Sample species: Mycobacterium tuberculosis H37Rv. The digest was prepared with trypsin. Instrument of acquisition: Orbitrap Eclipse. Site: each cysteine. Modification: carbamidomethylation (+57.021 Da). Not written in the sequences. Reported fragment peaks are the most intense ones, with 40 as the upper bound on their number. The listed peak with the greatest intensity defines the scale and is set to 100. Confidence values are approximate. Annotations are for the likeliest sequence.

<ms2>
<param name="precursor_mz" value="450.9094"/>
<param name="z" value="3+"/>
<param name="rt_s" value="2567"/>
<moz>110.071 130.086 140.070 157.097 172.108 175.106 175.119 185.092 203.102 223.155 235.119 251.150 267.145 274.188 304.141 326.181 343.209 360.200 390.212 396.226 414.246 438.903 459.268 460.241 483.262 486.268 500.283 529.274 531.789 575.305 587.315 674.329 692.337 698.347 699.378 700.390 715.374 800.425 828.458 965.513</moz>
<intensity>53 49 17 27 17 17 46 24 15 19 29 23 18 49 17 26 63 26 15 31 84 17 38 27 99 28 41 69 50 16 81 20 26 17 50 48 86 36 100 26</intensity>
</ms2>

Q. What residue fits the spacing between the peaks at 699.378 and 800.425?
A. The step is 101.047; threonine (T) has residue mass 101.048 and matches it.

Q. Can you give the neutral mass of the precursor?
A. 1349.706 Da, calculated as (m/z − 1.00728) × 3.

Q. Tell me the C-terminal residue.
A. Arginine, R.

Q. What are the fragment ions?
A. immonium H = 110.07, y3++ = 172.11, y1 = 175.12, b5-H2O++ = 267.15, y3-NH3 = 326.18, y3 = 343.21, b4-H2O = 396.23, y4 = 414.25, y5 = 529.27, b7-NH3 = 692.34, y7 = 699.38, y8 = 800.43

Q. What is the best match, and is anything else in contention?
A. QTLAHTGIDAPAR
Reliability: 99%
Could also be: none found

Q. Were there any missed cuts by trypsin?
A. No site was missed.

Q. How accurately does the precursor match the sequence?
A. Computed m/z 450.9090, giving +0.9 ppm error.

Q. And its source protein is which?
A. Uncharacterized protein Rv1276c (Rv1276c, P9WGF9), residues 54 to 66.

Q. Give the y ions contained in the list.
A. y1, y3, y4, y5, y7 and y8.